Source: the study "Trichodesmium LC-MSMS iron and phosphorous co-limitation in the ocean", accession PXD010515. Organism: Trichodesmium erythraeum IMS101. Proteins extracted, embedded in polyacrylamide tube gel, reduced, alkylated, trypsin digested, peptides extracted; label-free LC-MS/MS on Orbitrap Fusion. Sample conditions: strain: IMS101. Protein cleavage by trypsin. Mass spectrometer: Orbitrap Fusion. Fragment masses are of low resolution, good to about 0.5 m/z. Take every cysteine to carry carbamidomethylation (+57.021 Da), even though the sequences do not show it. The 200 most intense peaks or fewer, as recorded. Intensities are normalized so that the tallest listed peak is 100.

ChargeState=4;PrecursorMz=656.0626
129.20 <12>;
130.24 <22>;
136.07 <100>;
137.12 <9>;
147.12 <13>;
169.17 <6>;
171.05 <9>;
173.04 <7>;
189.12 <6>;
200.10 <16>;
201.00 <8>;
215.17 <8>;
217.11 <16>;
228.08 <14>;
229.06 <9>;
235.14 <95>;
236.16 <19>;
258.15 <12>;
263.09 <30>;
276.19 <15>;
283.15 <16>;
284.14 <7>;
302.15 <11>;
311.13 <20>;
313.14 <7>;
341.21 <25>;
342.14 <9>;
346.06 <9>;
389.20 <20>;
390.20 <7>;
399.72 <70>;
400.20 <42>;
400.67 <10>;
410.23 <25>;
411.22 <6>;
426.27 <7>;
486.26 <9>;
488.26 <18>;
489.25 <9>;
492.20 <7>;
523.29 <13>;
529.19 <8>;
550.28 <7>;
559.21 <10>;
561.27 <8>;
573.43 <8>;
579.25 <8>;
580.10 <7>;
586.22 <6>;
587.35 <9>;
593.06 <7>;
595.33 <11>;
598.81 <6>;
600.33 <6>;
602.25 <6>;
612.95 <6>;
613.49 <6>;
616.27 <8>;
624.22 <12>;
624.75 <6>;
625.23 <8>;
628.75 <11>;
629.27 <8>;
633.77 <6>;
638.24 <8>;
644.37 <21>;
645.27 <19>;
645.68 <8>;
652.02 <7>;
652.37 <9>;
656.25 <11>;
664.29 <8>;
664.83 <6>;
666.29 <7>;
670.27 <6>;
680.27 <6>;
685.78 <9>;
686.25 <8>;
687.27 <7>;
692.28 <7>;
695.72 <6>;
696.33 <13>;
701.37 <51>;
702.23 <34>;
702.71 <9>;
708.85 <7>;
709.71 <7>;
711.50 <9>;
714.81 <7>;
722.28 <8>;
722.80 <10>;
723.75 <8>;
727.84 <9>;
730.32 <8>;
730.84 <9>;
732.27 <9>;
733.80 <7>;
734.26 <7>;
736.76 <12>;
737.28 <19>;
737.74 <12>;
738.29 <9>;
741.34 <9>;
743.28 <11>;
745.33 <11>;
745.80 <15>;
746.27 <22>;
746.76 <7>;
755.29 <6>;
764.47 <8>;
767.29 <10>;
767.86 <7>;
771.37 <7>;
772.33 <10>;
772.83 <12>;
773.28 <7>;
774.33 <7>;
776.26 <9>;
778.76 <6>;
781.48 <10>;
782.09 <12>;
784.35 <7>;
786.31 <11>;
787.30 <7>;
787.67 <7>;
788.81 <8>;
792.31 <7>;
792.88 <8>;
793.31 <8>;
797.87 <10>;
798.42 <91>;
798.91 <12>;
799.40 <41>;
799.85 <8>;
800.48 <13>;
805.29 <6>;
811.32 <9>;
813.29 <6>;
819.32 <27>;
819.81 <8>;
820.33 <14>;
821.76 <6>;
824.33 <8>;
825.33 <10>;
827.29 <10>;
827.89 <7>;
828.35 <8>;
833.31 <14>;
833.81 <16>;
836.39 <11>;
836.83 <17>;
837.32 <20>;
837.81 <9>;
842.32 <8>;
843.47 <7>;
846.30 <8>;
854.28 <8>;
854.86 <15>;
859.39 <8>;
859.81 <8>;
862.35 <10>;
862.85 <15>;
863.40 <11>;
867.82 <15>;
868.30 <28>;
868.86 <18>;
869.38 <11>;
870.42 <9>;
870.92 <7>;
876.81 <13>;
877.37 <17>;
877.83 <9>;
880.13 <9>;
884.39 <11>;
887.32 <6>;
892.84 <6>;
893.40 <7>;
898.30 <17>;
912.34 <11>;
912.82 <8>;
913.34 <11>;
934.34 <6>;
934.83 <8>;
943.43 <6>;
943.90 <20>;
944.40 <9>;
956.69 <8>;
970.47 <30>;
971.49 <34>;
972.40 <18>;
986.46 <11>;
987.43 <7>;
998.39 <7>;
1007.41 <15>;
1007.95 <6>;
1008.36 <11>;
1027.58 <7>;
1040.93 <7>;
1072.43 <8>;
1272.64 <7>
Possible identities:
1. YVTDEGATLSVDTFGASAPGGVVLEK with a calcium ion in place of two protons (+37.947 Da); the site is not settled | 90%
Source protein: Transketolase (Tery_0450, Q119B5); Residues: 630-655
Peaks accounted for: 136.07: Y immonium, 147.12: y1, 235.14: a2, 263.09: b2, 276.19: y2, 389.20: y3, 390.20: y3 M+1, 399.72: y8++, 488.26: y4, 587.35: y5, 616.27: y13++, 644.37: y6, 695.72: b13++, 701.37: y7, 743.28: y15++, 792.88: y16++, 797.87: b15++, 798.42: y8, 819.32: b8-H2O, 833.31: b16++, 836.39: y17++, 837.32: b8, 876.81: b17++, 912.34: b18++, 943.43: y19++, 1007.41: y21++, 1027.58: y11